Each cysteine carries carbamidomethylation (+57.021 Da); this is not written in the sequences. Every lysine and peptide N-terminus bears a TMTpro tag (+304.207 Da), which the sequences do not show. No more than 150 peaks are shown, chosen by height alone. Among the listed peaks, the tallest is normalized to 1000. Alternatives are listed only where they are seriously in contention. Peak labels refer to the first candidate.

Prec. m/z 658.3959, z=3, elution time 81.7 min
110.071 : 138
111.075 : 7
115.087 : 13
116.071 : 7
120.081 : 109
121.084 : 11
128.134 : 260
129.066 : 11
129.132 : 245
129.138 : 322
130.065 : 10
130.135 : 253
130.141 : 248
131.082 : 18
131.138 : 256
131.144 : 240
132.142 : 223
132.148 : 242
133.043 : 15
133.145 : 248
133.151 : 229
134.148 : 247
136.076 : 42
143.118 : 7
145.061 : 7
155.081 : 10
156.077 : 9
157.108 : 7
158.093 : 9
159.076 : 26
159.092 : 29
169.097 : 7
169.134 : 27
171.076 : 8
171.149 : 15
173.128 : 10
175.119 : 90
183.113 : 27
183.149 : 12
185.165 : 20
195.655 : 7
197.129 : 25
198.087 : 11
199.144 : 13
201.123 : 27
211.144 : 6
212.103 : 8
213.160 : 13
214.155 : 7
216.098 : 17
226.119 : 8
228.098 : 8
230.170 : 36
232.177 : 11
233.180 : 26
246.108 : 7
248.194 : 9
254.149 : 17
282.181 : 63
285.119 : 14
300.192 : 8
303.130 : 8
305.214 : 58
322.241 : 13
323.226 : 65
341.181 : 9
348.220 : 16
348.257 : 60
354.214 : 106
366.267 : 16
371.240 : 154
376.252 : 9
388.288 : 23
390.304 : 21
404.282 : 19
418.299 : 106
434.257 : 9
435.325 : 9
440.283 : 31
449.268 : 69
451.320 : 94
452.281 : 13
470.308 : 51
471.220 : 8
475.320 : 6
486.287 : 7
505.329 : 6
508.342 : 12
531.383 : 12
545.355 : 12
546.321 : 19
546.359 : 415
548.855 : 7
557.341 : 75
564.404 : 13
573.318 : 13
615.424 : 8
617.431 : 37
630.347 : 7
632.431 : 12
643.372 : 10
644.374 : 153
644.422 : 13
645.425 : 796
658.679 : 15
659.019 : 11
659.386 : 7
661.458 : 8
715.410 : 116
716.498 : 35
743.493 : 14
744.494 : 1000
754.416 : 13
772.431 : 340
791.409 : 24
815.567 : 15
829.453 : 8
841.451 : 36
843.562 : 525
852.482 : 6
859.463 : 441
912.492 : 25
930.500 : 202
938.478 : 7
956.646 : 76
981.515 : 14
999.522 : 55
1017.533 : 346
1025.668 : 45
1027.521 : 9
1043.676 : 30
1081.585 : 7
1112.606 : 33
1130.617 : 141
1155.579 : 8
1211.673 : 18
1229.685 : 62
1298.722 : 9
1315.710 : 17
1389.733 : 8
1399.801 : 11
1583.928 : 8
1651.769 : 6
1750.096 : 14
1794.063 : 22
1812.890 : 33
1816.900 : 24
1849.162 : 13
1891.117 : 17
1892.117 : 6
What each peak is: b4 744.494, b3 645.425, b5 843.562, y9 859.463, b2 546.359, y11 1017.533, y8 772.431, reporter ion 129.138, reporter ion 128.134, reporter ion 131.138, reporter ion 130.135, reporter ion 130.141, reporter ion 133.145, reporter ion 134.148, reporter ion 129.132, reporter ion 132.148, reporter ion 131.144, reporter ion 133.151, reporter ion 132.142, y10 930.500, y3 371.240, y6 644.374, y12 1130.617, y7 715.410, y3-17 354.214, b1 418.299, y1 175.119, b6 956.646, y5 557.341, int VLS-18 282.181, y13 1229.685, whole tag 305.214, y11-18 999.522, y4 470.308, b7-18 1025.668, a3 617.431, y9-18 841.451, a4 716.498, y12-18 1112.606, b7 1043.676, int LS 201.123, int VP-28 169.134, int LS-18 183.113, int SA 159.076, y10-18 912.492, int VP 197.129, a1 390.304, int VL-28 185.165, y13-18 1211.673, int SA-28 131.082, int ASG 216.098, int VV-28 171.149, a5 815.567, int VL 213.160, y8-18 754.416, int VV 199.144, int ASG-18 198.087, int GA 129.066, b12-17 1399.801, int LS-28 173.128, y1-17 158.093, int SAS-18 228.098, int SASG 303.130, int VLS 300.192, int SG 145.061, y1-18 157.108, int SAS 246.108
Best candidate: IQVVVLSASGASSVPVR
Reliability: high, 99%
Mods: only the fixed ones
Calculated mass: 1972.1642 Da
Matched intensity: 86%
Bonds covered: 15 of 16
Protein: Heparan sulfate proteoglycan 2 (Hspg2, F1LTJ5)
Taxon: Rattus norvegicus

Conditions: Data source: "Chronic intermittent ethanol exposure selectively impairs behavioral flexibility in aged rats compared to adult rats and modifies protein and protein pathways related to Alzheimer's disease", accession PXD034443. Sample origin: Rattus norvegicus. Experimental condition: material: hippocampus; time: aged (70 weeks old at start); tmt mix: ethanol gavage and water gavage rats; fraction: 21. Proteins were digested with trypsin. The instrument was Q Exactive HF.